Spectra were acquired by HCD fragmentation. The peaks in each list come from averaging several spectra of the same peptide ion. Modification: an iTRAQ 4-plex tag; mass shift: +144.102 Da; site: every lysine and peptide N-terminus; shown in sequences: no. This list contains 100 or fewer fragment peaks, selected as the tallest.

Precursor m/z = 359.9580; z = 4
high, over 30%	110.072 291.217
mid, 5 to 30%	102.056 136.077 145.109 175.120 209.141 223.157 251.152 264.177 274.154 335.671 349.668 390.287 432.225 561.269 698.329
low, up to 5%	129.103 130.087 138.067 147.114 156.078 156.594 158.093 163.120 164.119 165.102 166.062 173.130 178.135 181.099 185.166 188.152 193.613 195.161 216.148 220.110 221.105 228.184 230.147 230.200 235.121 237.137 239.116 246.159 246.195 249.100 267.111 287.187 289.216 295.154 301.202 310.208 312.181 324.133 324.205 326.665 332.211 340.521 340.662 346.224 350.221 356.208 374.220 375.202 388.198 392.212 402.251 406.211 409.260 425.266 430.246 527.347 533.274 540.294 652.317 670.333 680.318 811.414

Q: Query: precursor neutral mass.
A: 1435.803 Da [(m/z − 1.00728) × 4].

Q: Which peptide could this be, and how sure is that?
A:
#1 ETGEHLVHVK [99%]

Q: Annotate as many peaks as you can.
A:
291.217 → y(1)
390.287 → y(2)
527.347 → y(3)
264.177 → y(3)^2
274.154 → b(1)
375.202 → b(2)
432.225 → b(3)
561.269 → b(4)
698.329 → b(5)
349.668 → b(5)^2
811.414 → b(6)
406.211 → b(6)^2
680.318 → b(5)-18
340.662 → b(5)-18^2
246.159 → a(1)
533.274 → a(4)
670.333 → a(5)
209.141 → VH-28 internal
223.157 → HL-28 internal
237.137 → VH internal
239.116 → EH-28 internal
249.100 → EH-18 internal
251.152 → HL internal
267.111 → EH internal
324.133 → GEH internal
350.221 → HLV internal
102.056 → Imm-E
110.072 → Imm-H
145.109 → cleaved tag

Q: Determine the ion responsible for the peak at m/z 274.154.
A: The signal at m/z 274.154 corresponds to b(1), namely the first residue (E), charge 1+.